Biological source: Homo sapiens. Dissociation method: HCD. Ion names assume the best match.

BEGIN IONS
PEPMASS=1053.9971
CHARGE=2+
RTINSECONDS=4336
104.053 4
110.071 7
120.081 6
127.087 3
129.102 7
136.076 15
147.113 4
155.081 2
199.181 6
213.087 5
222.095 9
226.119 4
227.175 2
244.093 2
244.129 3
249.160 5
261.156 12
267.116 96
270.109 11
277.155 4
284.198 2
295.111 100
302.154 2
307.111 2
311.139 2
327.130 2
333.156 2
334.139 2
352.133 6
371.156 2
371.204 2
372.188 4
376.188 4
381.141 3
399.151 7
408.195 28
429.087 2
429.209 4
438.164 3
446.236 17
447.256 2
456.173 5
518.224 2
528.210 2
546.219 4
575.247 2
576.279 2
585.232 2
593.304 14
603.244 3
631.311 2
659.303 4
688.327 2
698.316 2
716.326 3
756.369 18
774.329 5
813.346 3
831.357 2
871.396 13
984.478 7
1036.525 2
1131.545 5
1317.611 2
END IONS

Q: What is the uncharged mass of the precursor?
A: From (m/z − 1.00728) × 2 we get 2105.980 Da.

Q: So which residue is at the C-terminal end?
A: It is lysine (K).

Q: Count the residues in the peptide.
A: 18 residues.

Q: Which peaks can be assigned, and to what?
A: 147.113 = y1; 261.156 = y2; 446.236 = y4; 593.304 = y5; 756.369 = y6; 871.396 = y7; 984.478 = y8; 1131.545 = y9; 1317.611 = y11; 295.111 = b2; 408.195 = b3; 129.102 = y1-H2O; 244.129 = y2-NH3; 371.204 = y3-H2O; 372.188 = y3-NH3; 429.209 = y4-NH3; 576.279 = y5-NH3; 267.116 = a2; 127.087 = internal GP-CO; 155.081 = internal GP; 199.181 = internal LI-CO; 213.087 = internal PD; 227.175 = internal LI; 249.160 = internal YL-CO; 270.109 = internal GPD; 277.155 = internal YL; 284.198 = internal LIG; 311.139 = internal YF; 327.130 = internal GPDG; 333.156 = internal FGQ; 334.139 = internal GEF; 376.188 = internal FLD; 399.151 = internal PDGE; 546.219 = internal PDGEF; 659.303 = internal PDGEFL; 104.053 = imm(M); 120.081 = imm(F); 136.076 = imm(Y)

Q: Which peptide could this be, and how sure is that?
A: MYLIGPDGEFLDYFGQNK
ID confidence: 99%
Other contenders: -

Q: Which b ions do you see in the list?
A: b2 and b3.

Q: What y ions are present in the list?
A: y1, y2, y4, y5, y6, y7, y8, y9 and y11.

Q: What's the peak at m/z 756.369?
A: That's y6 at m/z 756.369, in other words the last 6 residues (YFGQNK), charge 1+.

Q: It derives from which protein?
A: Protein SCO1 homolog, mitochondrial (SCO1, O75880), residues 264 to 281.